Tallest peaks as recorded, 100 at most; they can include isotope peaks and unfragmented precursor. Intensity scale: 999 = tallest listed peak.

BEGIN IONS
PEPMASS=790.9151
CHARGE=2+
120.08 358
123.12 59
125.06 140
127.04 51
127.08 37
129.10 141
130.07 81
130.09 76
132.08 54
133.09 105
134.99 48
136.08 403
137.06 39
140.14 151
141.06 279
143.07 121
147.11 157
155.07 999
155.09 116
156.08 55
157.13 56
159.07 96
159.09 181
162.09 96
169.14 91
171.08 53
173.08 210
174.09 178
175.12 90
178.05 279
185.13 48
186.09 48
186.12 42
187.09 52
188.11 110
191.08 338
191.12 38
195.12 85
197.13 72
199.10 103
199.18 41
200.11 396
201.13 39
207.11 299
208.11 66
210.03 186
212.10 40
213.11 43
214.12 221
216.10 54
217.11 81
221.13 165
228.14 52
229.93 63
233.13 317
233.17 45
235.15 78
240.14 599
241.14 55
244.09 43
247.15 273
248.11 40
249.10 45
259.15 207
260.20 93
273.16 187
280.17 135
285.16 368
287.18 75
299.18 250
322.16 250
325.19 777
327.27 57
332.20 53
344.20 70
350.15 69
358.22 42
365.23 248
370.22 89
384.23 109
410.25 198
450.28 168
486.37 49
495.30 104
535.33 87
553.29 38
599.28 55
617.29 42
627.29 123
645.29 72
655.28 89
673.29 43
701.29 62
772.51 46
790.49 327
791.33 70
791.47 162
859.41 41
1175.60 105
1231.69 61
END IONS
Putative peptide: YWESEDTALLLLK
Probability: 35%
Other contenders: none
Precursor neutral mass: 1579.816 Da
Peak identities: 147.11 is y1 | 260.20 is y2 | 486.37 is y4 | 1231.69 is y11 | 350.15 is b2 | 129.10 is y1-H2O | 130.09 is y1-NH3 | 322.16 is a2 | 136.08 is immonium Y | 159.09 is immonium W

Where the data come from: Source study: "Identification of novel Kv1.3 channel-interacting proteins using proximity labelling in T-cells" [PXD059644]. The sample is from Homo sapiens. Proximity-labelling proteomics to find proteins interacting with the Kv1.3 potassium channel in Jurkat T cells. TurboID was fused to the N or C terminus of Kv1.3, or to a C-terminal fusion lacking the PDZ-binding motif, and stably expressed. Biotinylated proteins (streptavidin pull-down) and whole-cell proteomes were compared with untransduced control cells (n=3 per group). Sample details: strain: Jurkat clone E6-1; material: cells; medium: RPMI-1640 with 10% FBS. Proteolysis: trypsin. The mass spectrometer used for acquisition was Q Exactive. Peaks come from MaxQuant's processed lists, in which most multiply charged fragments are given as 1+.